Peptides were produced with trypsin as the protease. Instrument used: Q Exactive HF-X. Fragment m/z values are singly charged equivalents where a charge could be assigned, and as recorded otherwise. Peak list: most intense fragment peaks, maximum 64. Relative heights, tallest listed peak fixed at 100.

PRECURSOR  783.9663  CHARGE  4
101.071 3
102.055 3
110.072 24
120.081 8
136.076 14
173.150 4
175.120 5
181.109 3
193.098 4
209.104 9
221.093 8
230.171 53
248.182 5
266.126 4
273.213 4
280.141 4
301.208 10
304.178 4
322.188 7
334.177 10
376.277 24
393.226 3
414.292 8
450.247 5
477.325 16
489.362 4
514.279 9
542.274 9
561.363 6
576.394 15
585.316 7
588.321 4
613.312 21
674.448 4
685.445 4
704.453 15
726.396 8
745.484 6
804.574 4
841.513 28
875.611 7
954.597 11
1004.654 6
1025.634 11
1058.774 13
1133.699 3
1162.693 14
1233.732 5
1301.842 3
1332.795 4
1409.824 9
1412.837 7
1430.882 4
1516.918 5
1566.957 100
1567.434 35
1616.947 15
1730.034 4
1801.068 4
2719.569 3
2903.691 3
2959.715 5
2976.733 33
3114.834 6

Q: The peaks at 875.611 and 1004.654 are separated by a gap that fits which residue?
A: The gap amounts to 129.043; the matching residue is glutamate (E) at residue mass 129.043.

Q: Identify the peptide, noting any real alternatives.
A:
1. [+229.1629]-AIFLAAQK[+229.1629]EADLAAQEEAAK[+229.1629]K[+229.1629] [99%]

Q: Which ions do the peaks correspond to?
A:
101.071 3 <imm. Q>
102.055 3 <imm. E>
110.072 24 <?>
120.081 8 <imm. F>
136.076 14 <?>
173.150 4 <?>
175.120 5 <?>
181.109 3 <?>
193.098 4 <?>
209.104 9 <?>
221.093 8 <?>
230.171 53 <tag ion>
248.182 5 <?>
266.126 4 <?>
273.213 4 <a1>
280.141 4 <?>
301.208 10 <b1>
304.178 4 <?>
322.188 7 <?>
334.177 10 <?>
376.277 24 <y1>
393.226 3 <?>
414.292 8 <b2>
450.247 5 <?>
477.325 16 <?>
489.362 4 <?>
514.279 9 <?>
542.274 9 <?>
561.363 6 <b3>
576.394 15 <?>
585.316 7 <?>
588.321 4 <?>
613.312 21 <?>
674.448 4 <b4>
685.445 4 <?>
704.453 15 <?>
726.396 8 <?>
745.484 6 <b5>
804.574 4 <y3>
841.513 28 <?>
875.611 7 <y4>
954.597 11 <?>
1004.654 6 <y5>
1025.634 11 <?>
1058.774 13 <?>
1133.699 3 <y6>
1162.693 14 <?>
1233.732 5 <?>
1301.842 3 <b8>
1332.795 4 <y8>
1409.824 9 <?>
1412.837 7 <?>
1430.882 4 <b9>
1516.918 5 <y10>
1566.957 100 <?>
1567.434 35 <?>
1616.947 15 <b11>
1730.034 4 <b12>
1801.068 4 <b13>
2719.569 3 <y19>
2903.691 3 <?>
2959.715 5 <?>
2976.733 33 <?>
3114.834 6 <?>

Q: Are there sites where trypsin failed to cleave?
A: 2, on the C-terminal side of K8 and K20.

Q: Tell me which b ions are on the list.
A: b1, b2, b3, b4, b5, b8, b9, b11, b12 and b13.

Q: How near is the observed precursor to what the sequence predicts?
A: From the calculated m/z, 783.9664, an error of -0.2 ppm follows.